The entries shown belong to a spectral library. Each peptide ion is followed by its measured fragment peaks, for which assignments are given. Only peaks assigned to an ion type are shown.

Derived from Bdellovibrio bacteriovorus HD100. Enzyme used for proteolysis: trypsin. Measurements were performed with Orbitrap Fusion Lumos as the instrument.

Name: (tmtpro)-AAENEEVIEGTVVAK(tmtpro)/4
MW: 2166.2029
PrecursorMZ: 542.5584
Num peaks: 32
201.1235 3 TV internal
215.1388 3 IE-CO internal
226.0822 4 EN-H2O internal
243.1339 8 IE internal
244.0927 6 EN internal
259.0923 4 EE internal
300.1557 4 IEG internal
305.2146 5 intact tag
348.2556 3 a1
373.1361 3 ENE internal
376.2511 22 b1
447.2881 35 b2
451.3194 64 y1
522.3563 100 y2
548.3348 7 a3
576.3306 39 b3
621.4246 40 y3
662.3772 2 a4
690.3732 29 b4
720.4918 5 y4
791.4164 2 a5
802.3945 2 b5-NH3
819.4155 16 b5
878.5632 4 y6
930.4435 2 b6-H2O
931.4291 10 b6-NH3
948.4581 34 b6
1019.5333 2 a7
1029.5146 4 b7-H2O
1030.5013 7 b7-NH3
1047.5255 20 b7
1160.6089 2 b8
Estimated probability: 0.99

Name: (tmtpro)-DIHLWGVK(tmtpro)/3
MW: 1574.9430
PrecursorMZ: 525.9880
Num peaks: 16
110.0708 65 imm H
251.1505 7 IH internal
305.2131 14 intact tag
335.6938 84 b3++
420.2389 42 b1
451.3180 58 y1
505.3311 8 a2
513.7875 14 b6++
533.3230 100 b2
550.3849 8 y2
607.4069 58 y3
642.3857 15 a3
670.3813 51 b3
783.4590 8 b4
793.4882 31 y4
906.5684 15 y5
Estimated probability: 0.99

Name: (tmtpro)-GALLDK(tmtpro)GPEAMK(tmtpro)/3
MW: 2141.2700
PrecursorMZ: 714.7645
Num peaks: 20
305.2144 31 intact tag
362.2362 13 b1
433.2730 32 b2
451.3191 100 y1
546.3571 38 b3
582.3598 36 y2
603.8871 37 b6++
632.4017 31 b7++
653.3970 35 y3
659.4424 26 b4
684.9101 57 y7++
745.4469 31 b9++
774.4657 72 b5
780.9662 31 b10++
798.9688 19 y9++
846.4861 11 b11++
846.9933 16 y10-NH3++
879.4929 36 y5
936.5125 39 y6
1596.9371 12 y9
Estimated probability: 0.99

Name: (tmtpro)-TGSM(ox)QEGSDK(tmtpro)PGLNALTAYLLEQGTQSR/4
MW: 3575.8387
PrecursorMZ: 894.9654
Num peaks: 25
136.0758 5 imm Y
262.1514 5 y2
382.2085 13 PGLN internal
453.2459 14 PGLNA internal
491.2581 8 y4
548.2800 23 y5
676.3408 24 y6
697.3505 9 b4
805.3783 30 y7
814.4167 10 b10-H2O++
823.4197 100 b10++
825.4109 8 b5
900.4537 12 b12++
918.4625 34 y8
957.0015 12 b13++
1014.0235 8 b14++
1031.5480 18 y9
1049.5416 12 b15++
1106.0819 6 b16++
1194.6163 15 y10
1213.5314 6 b9
1265.6541 6 y11
1266.6619 6 y11 M+1
1366.6888 8 y12
1367.6871 8 y12 M+1
Estimated probability: 0.99

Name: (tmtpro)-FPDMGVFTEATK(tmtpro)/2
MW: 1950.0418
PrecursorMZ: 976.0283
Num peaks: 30
305.2135 22 intact tag
401.1483 5 PDMG internal
424.2870 38 a1
451.3184 28 y1
452.2821 100 b1
500.2158 9 PDMGV internal
552.3668 20 y2
623.4034 22 y3
664.3613 36 b3
734.4339 4 y4-H2O
752.4481 15 y4
767.4078 3 a4
795.3988 11 b4
852.4227 18 b5
853.4920 21 y5
923.4968 4 a6
951.4899 23 b6
967.0172 10 p-H2O++
1000.5587 29 y6
1098.5615 9 b7
1099.6302 5 y7
1138.6484 4 y8-H2O
1156.6531 12 y8
1199.5983 6 b8
1287.6917 18 y9
1310.6361 4 b9-H2O
1328.6425 9 b9
1399.6859 8 b10
1481.7614 5 y11-H2O
1499.7720 43 y11
Estimated probability: 0.99

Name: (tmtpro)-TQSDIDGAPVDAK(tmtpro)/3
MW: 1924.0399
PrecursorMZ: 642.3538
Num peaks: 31
169.1332 38 PV-CO internal
197.1282 15 PV internal
201.1229 3 DI-CO internal
203.0661 3 SD internal
229.1174 4 DI internal
286.1389 5 IDG internal
305.2140 8 intact tag
312.1548 22 PVD internal
383.1916 7 APVD internal
406.2611 18 b1
417.2552 36 y5++
431.1765 3 SDID internal
451.3190 42 y1
522.3560 50 y2
534.3185 22 b2
603.3407 5 b3-H2O
621.3527 10 b3
637.3829 100 y3
718.3688 7 b4-H2O
718.4399 2 y4-H2O
719.3571 5 b4-NH3
736.3780 100 b4
736.4536 25 y4
821.4712 3 a5
833.5036 51 y5
849.4633 9 b5
964.4886 14 b6
1021.5117 29 b7
1064.5498 17 a8
1074.5383 3 b8-H2O
1092.5466 26 b8
Estimated probability: 0.99